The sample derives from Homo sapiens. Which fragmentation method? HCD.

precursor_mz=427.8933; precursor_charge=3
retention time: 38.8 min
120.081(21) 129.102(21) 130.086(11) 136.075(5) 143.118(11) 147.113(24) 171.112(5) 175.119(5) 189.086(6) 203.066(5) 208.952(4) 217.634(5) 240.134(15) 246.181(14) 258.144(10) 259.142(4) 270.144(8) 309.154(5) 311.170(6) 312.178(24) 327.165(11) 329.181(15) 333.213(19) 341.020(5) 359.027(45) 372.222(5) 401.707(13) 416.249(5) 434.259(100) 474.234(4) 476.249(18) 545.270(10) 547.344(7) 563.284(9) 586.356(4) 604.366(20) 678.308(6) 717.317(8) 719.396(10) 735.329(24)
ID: KEAFSDGITSVK - firm
Mods: none
Molecular formula: C56H92N14O20
Precursor error: -2.5 ppm
Bond coverage: 10 of 11
Protein: Asparagine synthetase [glutamine-hydrolyzing] (ASNS, P08243)
Protein positions: 467-478
Taxon: Homo sapiens
Observed mass: 1280.658 Da
Order not fixed by the main ion series: K1-E2
Peak annotations: 147.11 y1 | 246.18 y2 | 333.21 y3 | 434.26 y4 | 217.63 y4(2+) | 547.34 y5 | 604.37 y6 | 719.40 y7 | 258.14 b2 | 329.18 b3 | 476.25 b4 | 563.28 b5 | 678.31 b6 | 735.33 b7 | 129.10 y1-H2O | 130.09 y1-NH3 | 416.25 y4-H2O | 586.36 y6-H2O | 240.13 b2-H2O | 311.17 b3-H2O | 545.27 b5-H2O | 717.32 b7-H2O | 143.12 int. GI-CO | 171.11 int. GI | 189.09 int. TS | 203.07 int. SD | 120.08 imm. F